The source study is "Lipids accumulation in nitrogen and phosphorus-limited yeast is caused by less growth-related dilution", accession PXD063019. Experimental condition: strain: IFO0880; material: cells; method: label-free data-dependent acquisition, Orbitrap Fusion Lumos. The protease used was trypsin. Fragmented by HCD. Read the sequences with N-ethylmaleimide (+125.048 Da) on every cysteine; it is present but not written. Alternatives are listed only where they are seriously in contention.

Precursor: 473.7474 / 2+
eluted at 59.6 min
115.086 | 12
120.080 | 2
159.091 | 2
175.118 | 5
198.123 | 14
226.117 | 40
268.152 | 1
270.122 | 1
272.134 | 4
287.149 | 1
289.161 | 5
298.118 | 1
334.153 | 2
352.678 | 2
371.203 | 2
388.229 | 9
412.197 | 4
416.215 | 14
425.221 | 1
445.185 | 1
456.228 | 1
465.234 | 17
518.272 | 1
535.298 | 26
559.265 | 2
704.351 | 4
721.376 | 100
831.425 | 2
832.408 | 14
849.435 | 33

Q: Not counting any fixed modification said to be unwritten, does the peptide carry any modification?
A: No modification to report.

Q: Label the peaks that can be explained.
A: immonium F at 120.08; immonium W at 159.09; y1 at 175.12; a2 at 198.12; b2 at 226.12; y4^2 at 268.15; y2-17 at 272.13; y2 at 289.16; WF internal at 334.15; y5-17^2 at 352.68; y3-17 at 371.20; y3 at 388.23; b3 at 412.20; y6^2 at 425.22; parent-17^2 at 465.23; y4-17 at 518.27; y4 at 535.30; b4 at 559.27; y5-17 at 704.35; y5 at 721.38; y6-17 at 832.41; y6 at 849.44

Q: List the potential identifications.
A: PQWFVNR (prob. 99%)

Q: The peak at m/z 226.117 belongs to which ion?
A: mz=226.117; ion=b2; description=the first 2 residues (PQ), charge 1+